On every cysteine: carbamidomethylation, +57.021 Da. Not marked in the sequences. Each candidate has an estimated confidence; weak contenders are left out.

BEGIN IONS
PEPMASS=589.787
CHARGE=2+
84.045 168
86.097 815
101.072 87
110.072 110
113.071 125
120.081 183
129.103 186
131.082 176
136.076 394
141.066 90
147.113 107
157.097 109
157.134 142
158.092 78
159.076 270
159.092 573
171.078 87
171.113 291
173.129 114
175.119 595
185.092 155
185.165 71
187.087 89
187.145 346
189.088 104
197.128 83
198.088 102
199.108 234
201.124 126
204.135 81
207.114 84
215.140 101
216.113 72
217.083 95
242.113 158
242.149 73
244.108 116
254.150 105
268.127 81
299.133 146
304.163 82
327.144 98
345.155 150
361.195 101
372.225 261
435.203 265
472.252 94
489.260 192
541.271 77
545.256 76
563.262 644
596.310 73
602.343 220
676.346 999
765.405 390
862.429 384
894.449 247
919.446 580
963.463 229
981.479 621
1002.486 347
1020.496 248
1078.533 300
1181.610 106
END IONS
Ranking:
- ASTGWLQMER [99%]
Theoretical neutral mass: 1177.5550 Da; Share of listed intensity explained: 54%; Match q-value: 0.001; Protein's organism: Sordaria macrospora; Observed mass: 1177.559 Da; Order not shown by the fragments: A1-S2
Peak assignments:
ion	m/z
imm E-18	84.045
imm L/I	86.097
imm Q	101.072
a2	131.082
b2-18	141.066
y1-17	158.092
b2	159.076
imm W	159.092
internal ST-18	171.078
y1	175.119
internal ST	189.088
internal GW-28	216.113
b3-18	242.113
internal LQ	242.149
internal GW	244.108
b4-18	299.133
y2	304.163
internal TGW-18	327.144
internal TGW	345.155
y3	435.203
y4-18	545.256
y4	563.262
y5	676.346
y6	862.429
y7	919.446
y8-18	1002.486
y8	1020.496

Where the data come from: Taxon: Sordaria macrospora. Sample details: material: mycelium; medium: Sordaria Westergaard's medium with 50 nM biotin and 40 mg/L arginine; time: 4 days growth; treatment: biotin boost 10 µM, 30 min; extract: biotin affinity purification (Strep-Tactin). Peptides were produced with trypsin as the protease. The instrument was Q Exactive HF. Fragments with a clear isotope pattern were recalculated as singly charged ions.